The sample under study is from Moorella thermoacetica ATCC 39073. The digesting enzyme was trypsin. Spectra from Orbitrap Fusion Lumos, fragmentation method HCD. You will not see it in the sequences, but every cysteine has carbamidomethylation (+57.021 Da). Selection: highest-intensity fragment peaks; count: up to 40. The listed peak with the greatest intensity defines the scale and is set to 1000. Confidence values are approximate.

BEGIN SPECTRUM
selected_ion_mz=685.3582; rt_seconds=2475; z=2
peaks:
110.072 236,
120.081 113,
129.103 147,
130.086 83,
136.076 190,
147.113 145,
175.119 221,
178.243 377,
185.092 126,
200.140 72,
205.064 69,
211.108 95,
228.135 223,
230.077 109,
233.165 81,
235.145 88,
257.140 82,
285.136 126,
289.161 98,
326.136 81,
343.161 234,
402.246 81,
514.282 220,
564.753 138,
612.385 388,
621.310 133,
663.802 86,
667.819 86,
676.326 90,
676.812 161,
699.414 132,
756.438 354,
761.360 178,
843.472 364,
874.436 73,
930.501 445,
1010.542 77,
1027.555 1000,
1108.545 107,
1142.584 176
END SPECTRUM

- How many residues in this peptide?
  A total of 13 residues.

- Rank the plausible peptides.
  1. INDPSSGSPLLNR [almost certain]

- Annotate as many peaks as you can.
  175.119 y1, 289.161 y2, 402.246 y3, 612.385 y5, 699.414 y6, 756.438 y7, 843.472 y8, 930.501 y9, 1027.555 y10, 514.282 y10++, 1142.584 y11, 228.135 b2, 343.161 b3, 1010.542 y10-NH3, 211.108 b2-NH3, 326.136 b3-NH3, 200.140 a2, 185.092 int(PS), 230.077 int(ND)

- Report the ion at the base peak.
  What appears at m/z 1027.555 is y10, namely the last 10 residues (PSSGSPLLNR), charge 1+.